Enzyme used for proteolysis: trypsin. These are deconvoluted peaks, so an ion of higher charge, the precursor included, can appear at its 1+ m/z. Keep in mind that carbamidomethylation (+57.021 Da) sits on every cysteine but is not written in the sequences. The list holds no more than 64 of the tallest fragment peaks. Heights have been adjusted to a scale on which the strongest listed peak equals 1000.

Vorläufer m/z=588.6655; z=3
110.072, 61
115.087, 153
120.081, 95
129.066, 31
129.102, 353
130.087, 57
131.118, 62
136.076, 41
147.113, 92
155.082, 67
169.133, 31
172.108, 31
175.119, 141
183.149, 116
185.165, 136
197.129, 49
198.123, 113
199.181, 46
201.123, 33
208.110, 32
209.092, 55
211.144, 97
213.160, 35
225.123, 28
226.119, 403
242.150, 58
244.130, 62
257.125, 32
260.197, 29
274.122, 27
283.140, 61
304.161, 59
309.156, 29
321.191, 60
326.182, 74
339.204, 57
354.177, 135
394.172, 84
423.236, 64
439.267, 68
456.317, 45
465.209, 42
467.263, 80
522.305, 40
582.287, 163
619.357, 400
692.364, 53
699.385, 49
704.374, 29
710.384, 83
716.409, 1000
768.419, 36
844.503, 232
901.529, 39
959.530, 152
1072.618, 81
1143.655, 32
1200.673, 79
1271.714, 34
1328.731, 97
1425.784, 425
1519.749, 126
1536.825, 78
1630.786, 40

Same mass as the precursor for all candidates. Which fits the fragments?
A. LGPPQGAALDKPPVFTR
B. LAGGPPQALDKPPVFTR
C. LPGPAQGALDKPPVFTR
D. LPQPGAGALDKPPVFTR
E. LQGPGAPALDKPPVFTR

Chosen: D (LPQPGAGALDKPPVFTR). Matches among the b and y ions: 11 for A, 12 for B, 13 for C, 15 for D and 11 for E.

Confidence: 0.99
Fragment ions: 120.081 [imm F], 129.066 [GA internal], 155.082 [PG internal], 169.133 [PV-CO internal], 175.119 [y1], 183.149 [a2], 197.129 [PV internal], 198.123 [PQ-CO internal], 211.144 [b2], 226.119 [PQ internal], 242.150 [GAL internal], 244.130 [DK internal], 257.125 [GAGA internal], 283.140 [QPG internal], 321.191 [b3-H2O], 339.204 [b3], 354.177 [QPGA internal], 423.236 [y3], 467.263 [PGAGAL internal], 522.305 [y4], 619.357 [y5], 699.385 [y6-NH3], 716.409 [y6], 768.419 [y15-H2O^2], 844.503 [y7], 959.530 [y8], 1072.618 [y9], 1143.655 [y10], 1200.673 [y11], 1271.714 [y12], 1328.731 [y13], 1425.784 [y14], 1536.825 [y15-NH3]